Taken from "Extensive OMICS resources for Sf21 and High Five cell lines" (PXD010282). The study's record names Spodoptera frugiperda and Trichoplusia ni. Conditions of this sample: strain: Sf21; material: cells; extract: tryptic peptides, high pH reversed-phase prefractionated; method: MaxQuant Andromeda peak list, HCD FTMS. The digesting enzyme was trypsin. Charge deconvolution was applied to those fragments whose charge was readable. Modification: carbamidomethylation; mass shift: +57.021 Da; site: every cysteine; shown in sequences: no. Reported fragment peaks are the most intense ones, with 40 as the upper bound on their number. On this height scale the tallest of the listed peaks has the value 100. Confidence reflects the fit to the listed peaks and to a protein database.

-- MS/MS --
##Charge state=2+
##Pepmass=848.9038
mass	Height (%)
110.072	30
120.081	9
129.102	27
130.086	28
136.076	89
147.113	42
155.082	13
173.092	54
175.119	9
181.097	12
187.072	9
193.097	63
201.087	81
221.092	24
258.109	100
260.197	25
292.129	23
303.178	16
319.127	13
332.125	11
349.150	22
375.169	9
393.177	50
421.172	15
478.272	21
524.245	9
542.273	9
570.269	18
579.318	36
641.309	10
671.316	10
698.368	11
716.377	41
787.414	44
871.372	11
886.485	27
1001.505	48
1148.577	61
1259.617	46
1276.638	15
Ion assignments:
  110.072 imm(H)
  120.081 imm(F)
  129.102 y1-H2O
  130.086 y1-NH3
  136.076 imm(Y)
  147.113 y1
  173.092 a2
  187.072 int(EG)
  193.097 int(GY-CO)
  201.087 b2
  221.092 int(GY)
  258.109 b3
  260.197 y2
  292.129 int(YQ)
  349.150 int(GYQ)
  393.177 a4
  421.172 b4
  478.272 y4
  579.318 y5
  698.368 y6-H2O
  716.377 y6
  787.414 y7
  886.485 y8
  1001.505 y9
  1148.577 y10
  1259.617 y11-NH3
  1276.638 y11
ID: AEGYQFDVAHTSMLK
P(correct): 99%
Molecular formula: C75H113N19O24S | Calculated mass: 1695.7927 Da | Explained intensity: 87% | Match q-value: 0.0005 | Residues whose order the peaks leave open: A1-E2, S12-M13